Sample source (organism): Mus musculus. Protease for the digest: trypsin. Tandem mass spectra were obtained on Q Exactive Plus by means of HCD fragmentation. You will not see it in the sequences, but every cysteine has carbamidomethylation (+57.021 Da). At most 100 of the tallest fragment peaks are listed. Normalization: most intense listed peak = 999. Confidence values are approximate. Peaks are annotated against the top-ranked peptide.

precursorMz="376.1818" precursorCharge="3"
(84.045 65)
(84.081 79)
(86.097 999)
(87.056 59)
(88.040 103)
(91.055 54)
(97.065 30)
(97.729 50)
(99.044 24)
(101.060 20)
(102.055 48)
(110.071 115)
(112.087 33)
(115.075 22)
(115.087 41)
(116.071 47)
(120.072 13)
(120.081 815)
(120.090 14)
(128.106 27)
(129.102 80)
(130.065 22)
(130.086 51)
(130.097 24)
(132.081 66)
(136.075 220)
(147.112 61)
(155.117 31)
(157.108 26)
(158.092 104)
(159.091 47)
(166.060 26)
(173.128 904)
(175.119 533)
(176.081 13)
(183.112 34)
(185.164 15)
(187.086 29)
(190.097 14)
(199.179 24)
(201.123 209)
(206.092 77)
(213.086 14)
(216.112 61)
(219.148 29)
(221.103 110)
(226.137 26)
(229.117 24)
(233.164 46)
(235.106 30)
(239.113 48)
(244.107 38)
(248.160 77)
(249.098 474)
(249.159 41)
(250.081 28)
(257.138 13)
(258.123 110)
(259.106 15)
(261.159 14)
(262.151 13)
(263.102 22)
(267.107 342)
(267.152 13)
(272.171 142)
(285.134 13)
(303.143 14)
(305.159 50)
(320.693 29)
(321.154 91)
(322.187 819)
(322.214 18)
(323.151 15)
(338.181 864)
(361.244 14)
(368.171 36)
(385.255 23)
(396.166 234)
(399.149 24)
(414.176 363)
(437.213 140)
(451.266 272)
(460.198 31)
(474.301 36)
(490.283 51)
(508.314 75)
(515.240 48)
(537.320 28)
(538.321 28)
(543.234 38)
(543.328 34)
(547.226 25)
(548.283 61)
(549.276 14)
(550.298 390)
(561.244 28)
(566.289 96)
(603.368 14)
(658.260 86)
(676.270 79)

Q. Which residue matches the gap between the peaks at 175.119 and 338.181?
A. The match is tyrosine (Y): gap 163.062, residue mass 163.063.

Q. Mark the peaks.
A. 86.097 imm L/I | 338.181 y2 | 120.081 imm F | 175.119 y1 | 249.098 b2-18 | 414.176 b3 | 267.107 b2 | 451.266 y3 | 396.166 b3-18 | 136.075 imm Y | 201.123 int. DL-28 | 110.071 imm H | 158.092 y1-17 | 88.040 imm D | 566.289 y4 | 321.154 y2-17 | 658.260 b5-18 | 676.270 b5 | 84.045 imm E-18 | 548.283 y4-18 | 239.113 a2 | 102.055 a1 | 543.234 b4-18 | 112.087 imm R-17 | 235.106 int. FD-28 | 561.244 b4 | 226.137 y3^2 | 157.108 y1-18 | 547.226 int. HFFD | 229.117 int. DL | 263.102 int. FD | 257.138 int. HF-28 | 285.134 int. HF

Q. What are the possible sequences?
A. EHFFDLYR (confidence 0.99)

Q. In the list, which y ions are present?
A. y1, y2, y3 and y4.

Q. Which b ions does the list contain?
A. b2, b3, b4 and b5.

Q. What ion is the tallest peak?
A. The m/z 86.097 peak is imm L/I, meaning the immonium ion of leucine or isoleucine.

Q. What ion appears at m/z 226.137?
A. The annotation at m/z 226.137 is y3^2, which stands for the last 3 residues (LYR), charge 2+.